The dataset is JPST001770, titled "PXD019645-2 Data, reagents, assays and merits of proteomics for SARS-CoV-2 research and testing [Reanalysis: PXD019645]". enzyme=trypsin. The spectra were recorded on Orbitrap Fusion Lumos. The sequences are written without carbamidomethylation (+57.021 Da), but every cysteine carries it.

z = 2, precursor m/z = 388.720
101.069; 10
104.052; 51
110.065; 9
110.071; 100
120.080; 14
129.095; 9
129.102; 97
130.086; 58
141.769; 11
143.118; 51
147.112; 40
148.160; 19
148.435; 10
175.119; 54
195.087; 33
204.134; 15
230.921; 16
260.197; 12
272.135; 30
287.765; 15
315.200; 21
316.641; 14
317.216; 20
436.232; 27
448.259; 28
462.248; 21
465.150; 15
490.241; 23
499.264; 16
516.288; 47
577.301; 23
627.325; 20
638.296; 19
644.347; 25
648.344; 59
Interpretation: KAEMGLK (99%)
PTMs: none | Calculated monoisotopic mass: 775.4262 Da | Share of listed intensity explained: 38% | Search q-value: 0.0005 | Observed mass: 775.425 Da
What each peak is: 129.102 y1-H2O+, 648.344 y6+, 130.086 y1-NH3+, 104.052 Imm-M, 147.112 y1+, 448.259 y4+, 577.301 y5+, 317.216 y3+, 260.197 y2+